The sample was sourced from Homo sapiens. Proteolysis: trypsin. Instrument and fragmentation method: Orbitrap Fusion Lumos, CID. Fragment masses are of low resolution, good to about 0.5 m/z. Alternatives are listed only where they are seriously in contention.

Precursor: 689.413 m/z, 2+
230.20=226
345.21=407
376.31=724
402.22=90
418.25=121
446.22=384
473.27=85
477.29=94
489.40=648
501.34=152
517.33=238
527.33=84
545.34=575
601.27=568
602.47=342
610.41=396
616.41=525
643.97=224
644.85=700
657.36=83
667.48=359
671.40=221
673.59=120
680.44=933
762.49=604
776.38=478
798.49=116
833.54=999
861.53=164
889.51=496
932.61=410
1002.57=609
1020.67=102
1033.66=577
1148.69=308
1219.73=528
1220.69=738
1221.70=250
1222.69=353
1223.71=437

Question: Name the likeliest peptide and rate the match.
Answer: (tmt)-DTVAC(cam)ILK(tmt) (almost certain, 99%)

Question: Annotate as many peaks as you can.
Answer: 345.21 is b1+, 376.31 is y1+, 418.25 is a2+, 446.22 is b2+, 489.40 is y2+, 517.33 is a3+, 527.33 is b3-H2O+, 545.34 is b3+, 602.47 is y3+, 616.41 is b4+, 680.44 is p-H2O++, 762.49 is y4+, 776.38 is b5+, 833.54 is y5+, 861.53 is a6+, 889.51 is b6+, 932.61 is y6+, 1002.57 is b7+, 1033.66 is y7+

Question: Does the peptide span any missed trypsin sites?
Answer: No.

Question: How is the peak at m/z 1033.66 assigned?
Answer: The signal at m/z 1033.66 is annotated y7+: the last 7 residues (TVACILK), charge 1+.

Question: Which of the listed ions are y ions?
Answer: y1, y2, y3, y4, y5, y6 and y7.

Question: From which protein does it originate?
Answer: DNA replication ATP-dependent helicase/nuclease DNA2 (DNA2, P51530), residues 617 to 624.